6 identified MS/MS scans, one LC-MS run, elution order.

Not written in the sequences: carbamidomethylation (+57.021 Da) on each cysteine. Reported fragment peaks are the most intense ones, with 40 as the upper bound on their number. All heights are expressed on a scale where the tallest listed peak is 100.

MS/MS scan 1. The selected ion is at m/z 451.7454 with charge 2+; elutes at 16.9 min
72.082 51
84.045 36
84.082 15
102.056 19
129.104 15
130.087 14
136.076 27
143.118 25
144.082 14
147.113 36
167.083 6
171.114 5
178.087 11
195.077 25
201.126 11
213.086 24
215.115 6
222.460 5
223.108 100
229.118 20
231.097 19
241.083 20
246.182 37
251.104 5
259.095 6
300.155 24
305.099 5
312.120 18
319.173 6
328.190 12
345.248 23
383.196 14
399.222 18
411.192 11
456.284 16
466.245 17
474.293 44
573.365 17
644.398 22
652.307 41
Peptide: EEAVEVVK
Certainty: confident, 99%
Molecular formula: C39H67N9O15
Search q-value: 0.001
Order not shown by the fragments: none
Ions assigned: 147.113 y1; 246.182 y2; 345.248 y3; 474.293 y4; 573.365 y5; 644.398 y6; 259.095 b2; 129.104 y1-H2O; 130.087 y1-NH3; 456.284 y4-H2O; 241.083 b2-H2O; 312.120 b3-H2O; 411.192 b4-H2O; 102.056 a1; 231.097 a2; 143.118 AV-CO internal; 171.114 AV internal; 201.126 VE-CO internal; 229.118 VE internal; 300.155 EAV internal; 328.190 VEV internal; 399.222 AVEV internal; 72.082 V immonium; 84.045 E-H2O immonium; 84.082 K-NH3 immonium

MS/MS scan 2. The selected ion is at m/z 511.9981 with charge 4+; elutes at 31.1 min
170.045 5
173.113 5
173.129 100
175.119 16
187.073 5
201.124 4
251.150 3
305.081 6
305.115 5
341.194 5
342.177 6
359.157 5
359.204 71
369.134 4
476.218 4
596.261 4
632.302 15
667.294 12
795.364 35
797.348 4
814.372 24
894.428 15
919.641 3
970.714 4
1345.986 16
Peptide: SICAHLNAFHVYASDPSR
Certainty: probable, 90%
Molecular formula: C89H133N27O27S
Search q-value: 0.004
Order not shown by the fragments: S1-I2, C3-H10, A13-D15, P16-S17
Ions assigned: 175.119 y1; 359.204 y3; 632.302 y6; 795.364 y7; 894.428 y8; 201.124 b2; 341.194 y3-H2O; 342.177 y3-NH3; 173.129 a2; 251.150 HL internal; 369.134 CAH internal

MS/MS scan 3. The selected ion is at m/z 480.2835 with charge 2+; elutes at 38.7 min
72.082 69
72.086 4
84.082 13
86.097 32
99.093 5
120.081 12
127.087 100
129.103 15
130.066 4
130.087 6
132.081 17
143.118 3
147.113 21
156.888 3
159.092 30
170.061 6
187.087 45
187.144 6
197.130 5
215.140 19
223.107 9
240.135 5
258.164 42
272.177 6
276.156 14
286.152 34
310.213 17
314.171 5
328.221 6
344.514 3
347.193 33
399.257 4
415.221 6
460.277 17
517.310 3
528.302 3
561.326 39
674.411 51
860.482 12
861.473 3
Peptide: VWITLAEK
Certainty: confident, 99%
Molecular formula: C46H74N10O12
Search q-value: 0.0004
Order not shown by the fragments: none
Ions assigned: 147.113 y1; 276.156 y2; 347.193 y3; 460.277 y4; 561.326 y5; 674.411 y6; 860.482 y7; 129.103 y1-H2O; 130.087 y1-NH3; 258.164 a2; 187.144 IT-CO internal; 197.130 IT-H2O internal; 215.140 IT internal; 310.213 ITL-H2O internal; 314.171 LAE internal; 328.221 ITL internal; 415.221 TLAE internal; 72.082 V immonium; 84.082 K-NH3 immonium; 86.097 L/I immonium; 159.092 W immonium

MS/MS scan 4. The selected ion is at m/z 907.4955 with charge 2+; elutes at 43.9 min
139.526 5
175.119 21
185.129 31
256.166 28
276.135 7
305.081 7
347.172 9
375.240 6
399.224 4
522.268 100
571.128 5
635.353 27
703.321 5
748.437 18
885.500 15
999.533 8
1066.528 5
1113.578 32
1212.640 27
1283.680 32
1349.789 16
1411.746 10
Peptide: LAAFQAVNNHLLPSYR
Certainty: confident, 99%
Molecular formula: C83H128N24O22
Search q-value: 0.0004
Order not shown by the fragments: L1-A2, P13-Y15
Ions assigned: 175.119 y1; 522.268 y4; 635.353 y5; 748.437 y6; 885.500 y7; 999.533 y8; 1113.578 y9; 1212.640 y10; 1283.680 y11; 1411.746 y12; 185.129 b2; 256.166 b3; 276.135 FQ internal; 347.172 AFQ internal

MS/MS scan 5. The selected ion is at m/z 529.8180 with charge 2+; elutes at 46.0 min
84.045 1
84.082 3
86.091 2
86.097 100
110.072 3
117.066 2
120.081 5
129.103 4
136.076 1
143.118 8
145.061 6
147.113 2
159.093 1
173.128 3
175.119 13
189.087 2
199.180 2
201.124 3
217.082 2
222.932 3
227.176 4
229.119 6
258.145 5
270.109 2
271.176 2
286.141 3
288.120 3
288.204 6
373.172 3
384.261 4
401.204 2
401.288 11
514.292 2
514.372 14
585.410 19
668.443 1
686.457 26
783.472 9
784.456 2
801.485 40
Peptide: SGIDTAILLR
Certainty: confident, 99%
Molecular formula: C46H83N13O15
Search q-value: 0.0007
Order not shown by the fragments: S1-G2
Ions assigned: 175.119 y1; 288.204 y2; 401.288 y3; 514.372 y4; 585.410 y5; 686.457 y6; 801.485 y7; 145.061 b2; 258.145 b3; 373.172 b4; 271.176 y2-NH3; 384.261 y3-NH3; 668.443 y6-H2O; 783.472 y7-H2O; 784.456 y7-NH3; 117.066 a2; 189.087 DT-CO internal; 199.180 IL-CO internal; 201.124 ID-CO internal; 217.082 DT internal; 227.176 IL internal; 229.119 ID internal; 270.109 DTA-H2O internal; 286.141 GID internal; 288.120 DTA internal; 401.204 IDTA internal; 86.097 L/I immonium

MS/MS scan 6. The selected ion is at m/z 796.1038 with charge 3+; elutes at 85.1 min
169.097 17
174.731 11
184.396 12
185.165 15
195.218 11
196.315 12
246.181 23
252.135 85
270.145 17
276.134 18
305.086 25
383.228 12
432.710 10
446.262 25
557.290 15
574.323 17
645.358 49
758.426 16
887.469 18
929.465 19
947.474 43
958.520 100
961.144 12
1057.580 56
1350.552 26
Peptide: QFLASELASPATLVAELAQAEVK
Certainty: probable, 90%
Molecular formula: C107H176N26O35
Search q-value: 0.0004
Order not shown by the fragments: Q1-F2, L3-S9, P10-L13, A20-E21, V22-K23
Ions assigned: 246.181 y2; 446.262 y4; 574.323 y5; 645.358 y6; 758.426 y7; 887.469 y8; 958.520 y9; 1057.580 y10; 276.134 b2; 947.474 b9; 557.290 y5-NH3; 929.465 b9-H2O; 169.097 PA internal; 252.135 PAT-H2O internal; 270.145 PAT internal; 383.228 PATL internal

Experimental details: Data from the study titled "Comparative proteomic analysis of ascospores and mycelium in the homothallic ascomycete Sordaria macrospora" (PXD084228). Sample source (organism): Sordaria macrospora. Sample conditions: genotype: wild type; medium: SWG medium. Protein cleavage by trypsin. Setup: Q Exactive HF, HCD.